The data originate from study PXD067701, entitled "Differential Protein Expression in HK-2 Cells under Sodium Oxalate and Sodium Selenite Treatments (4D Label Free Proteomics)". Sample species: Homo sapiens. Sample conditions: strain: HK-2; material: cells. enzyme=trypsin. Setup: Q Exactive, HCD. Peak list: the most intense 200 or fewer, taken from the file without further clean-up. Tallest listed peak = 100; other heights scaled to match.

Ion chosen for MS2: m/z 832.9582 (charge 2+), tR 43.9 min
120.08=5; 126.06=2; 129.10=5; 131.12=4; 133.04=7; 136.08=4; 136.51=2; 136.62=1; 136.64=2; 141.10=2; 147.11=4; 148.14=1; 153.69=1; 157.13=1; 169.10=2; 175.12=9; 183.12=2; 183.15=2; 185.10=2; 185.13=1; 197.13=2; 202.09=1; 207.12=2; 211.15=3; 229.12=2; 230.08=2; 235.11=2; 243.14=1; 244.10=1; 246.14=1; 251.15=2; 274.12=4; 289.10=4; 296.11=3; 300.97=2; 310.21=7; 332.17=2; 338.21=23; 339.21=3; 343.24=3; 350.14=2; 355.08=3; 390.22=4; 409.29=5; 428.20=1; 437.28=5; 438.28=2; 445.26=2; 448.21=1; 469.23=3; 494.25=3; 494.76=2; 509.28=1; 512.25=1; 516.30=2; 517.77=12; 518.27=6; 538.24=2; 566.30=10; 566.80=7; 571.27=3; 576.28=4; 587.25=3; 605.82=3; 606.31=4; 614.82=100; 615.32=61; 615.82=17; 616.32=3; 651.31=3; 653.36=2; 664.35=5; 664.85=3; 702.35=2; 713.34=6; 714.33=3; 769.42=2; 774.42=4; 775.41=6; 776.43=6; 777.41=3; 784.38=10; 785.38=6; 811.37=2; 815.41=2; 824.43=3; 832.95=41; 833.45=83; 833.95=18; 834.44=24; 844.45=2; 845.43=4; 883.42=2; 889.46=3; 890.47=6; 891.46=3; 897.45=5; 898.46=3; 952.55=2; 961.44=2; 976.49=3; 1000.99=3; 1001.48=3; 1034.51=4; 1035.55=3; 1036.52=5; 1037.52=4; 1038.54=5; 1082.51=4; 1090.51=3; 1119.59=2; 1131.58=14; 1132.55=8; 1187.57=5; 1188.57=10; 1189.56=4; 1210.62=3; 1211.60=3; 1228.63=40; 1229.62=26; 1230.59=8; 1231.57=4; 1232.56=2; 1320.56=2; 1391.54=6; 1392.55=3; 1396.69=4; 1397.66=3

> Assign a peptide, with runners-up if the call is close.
{"(-17.03)-QLIVPPHLAHGESGAR": 0.99}

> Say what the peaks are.
- 175.12: y1
- 390.22: y4
- 576.28: y6
- 713.34: y7
- 784.38: y8
- 897.45: y9
- 1034.51: y10
- 517.77: y10++
- 1131.58: y11
- 566.30: y11++
- 1228.63: y12
- 614.82: y12++
- 664.35: y13++
- 338.21: b3
- 437.28: b4
- 952.55: b9
- 1210.62: y12-H2O
- 1211.60: y12-NH3
- 605.82: y12-H2O++
- 606.31: y12-NH3++
- 207.12: b2-H2O
- 197.13: a2
- 310.21: a3
- 824.43: precursor-NH3++
- 832.95: precursor++
- 157.13: int LA-CO
- 185.13: int LA
- 251.15: int HL
- 332.17: int PPH
- 445.26: int PPHL
- 516.30: int PPHLA
- 653.36: int PPHLAH
- 339.21: b3 13C
- 518.27: y10++ 13C
- 566.80: y11++ 13C
- 615.32: y12++ 13C
- 615.82: y12++ 13C2
- 616.32: y12++ 13C3
- 664.85: y13++ 13C
- 785.38: y8 13C

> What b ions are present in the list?
b3, b4 and b9.

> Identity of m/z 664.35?
The ion at m/z 664.35 is y13++, corresponding to the last 13 residues (VPPHLAHGESGAR), charge 2+.

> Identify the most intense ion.
For m/z 614.82, the assignment is y12++: the last 12 residues (PPHLAHGESGAR), charge 2+.

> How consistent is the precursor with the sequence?
m/z (calc) = 832.9470; error = +13.5 ppm.